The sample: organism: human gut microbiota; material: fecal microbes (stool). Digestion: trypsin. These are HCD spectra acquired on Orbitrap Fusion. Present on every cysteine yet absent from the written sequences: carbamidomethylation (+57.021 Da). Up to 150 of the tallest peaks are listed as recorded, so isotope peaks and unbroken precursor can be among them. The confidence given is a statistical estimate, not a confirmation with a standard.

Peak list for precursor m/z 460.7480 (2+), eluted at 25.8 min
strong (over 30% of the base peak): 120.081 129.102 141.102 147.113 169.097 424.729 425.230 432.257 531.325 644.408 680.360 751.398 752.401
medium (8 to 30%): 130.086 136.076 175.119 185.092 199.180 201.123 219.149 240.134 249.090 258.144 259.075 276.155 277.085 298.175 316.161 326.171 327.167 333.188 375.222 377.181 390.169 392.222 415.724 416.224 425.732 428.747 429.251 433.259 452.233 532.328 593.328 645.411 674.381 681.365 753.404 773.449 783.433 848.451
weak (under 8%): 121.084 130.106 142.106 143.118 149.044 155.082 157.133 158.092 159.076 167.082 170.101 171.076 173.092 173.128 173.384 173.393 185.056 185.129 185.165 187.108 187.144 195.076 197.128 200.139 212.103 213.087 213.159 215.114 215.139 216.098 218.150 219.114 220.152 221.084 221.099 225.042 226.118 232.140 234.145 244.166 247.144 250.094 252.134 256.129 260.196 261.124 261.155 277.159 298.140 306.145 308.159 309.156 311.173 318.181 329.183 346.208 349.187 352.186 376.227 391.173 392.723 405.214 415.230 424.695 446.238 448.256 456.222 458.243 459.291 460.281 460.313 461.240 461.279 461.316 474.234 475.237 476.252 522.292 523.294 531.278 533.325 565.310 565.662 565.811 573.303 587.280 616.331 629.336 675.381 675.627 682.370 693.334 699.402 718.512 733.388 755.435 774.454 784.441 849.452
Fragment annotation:
y1 +R: 175.119
y2 +G: 232.140
y3 +T: 333.188
y4 +V: 432.257
y5 +V: 531.325
y6 +I: 644.408
y7 +E: 773.449
b2 +M[+15.9949]E: 277.085
b3 +I: 390.169
y1-NH3: 158.092
y2-NH3: 215.114
y3-NH3: 316.161
y4-NH3: 415.230
y7-H2O: 755.435
b2-CH4SO: 213.087
b2-H2O: 259.075
b3-CH4SO: 326.171
a2: 249.090
prec-CH4SO++: 428.747
prec-NH3++: 452.233
int(VTG-H2O): 240.134
int(VTG): 258.144
a2 isotope: 250.094
b3 isotope: 391.173
prec-CH4SO++ isotope: 429.251
y4 isotope: 433.259
y5 isotope: 532.328
y6 isotope: 645.411
y7 isotope: 774.454
Top candidate: M[+15.9949]EIVVTGR
Estimated confidence: 99%
Alternatives: none close
Molecular formula: C38H69N11O13S
Precursor mass error: +1.9 ppm
Bond coverage: 7 of 7
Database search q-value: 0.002
Neutral mass: 919.481 Da
Order not fixed by the main ion series: none